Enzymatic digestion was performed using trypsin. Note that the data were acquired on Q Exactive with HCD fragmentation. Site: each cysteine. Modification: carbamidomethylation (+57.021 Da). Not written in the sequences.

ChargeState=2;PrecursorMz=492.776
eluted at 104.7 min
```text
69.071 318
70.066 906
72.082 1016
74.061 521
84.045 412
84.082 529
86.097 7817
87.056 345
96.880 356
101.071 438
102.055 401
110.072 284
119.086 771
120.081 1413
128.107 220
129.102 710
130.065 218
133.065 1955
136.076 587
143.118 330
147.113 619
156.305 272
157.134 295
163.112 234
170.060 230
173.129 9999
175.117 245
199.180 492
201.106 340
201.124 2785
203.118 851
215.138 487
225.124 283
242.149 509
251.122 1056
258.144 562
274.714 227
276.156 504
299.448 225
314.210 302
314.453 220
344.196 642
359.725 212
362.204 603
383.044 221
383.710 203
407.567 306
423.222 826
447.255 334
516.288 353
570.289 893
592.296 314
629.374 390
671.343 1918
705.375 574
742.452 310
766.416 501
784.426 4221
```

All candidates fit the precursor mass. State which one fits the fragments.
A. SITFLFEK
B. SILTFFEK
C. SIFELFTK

Final answer: B, SILTFFEK.

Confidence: almost certain, 99%
Assignments:
173.129,a2
86.097,imm. L/I
784.426,y6
201.124,b2
671.343,y5
120.081,imm. F
570.289,y4
423.222,y3
129.102,y1-H2O
147.113,y1
258.144,y2-H2O
84.082,imm. K-NH3
74.061,imm. T
276.156,y2
766.416,y6-H2O
215.138,int LT
84.045,imm. E-H2O
102.055,imm. E
314.210,b3
383.710,y6-H2O²⁺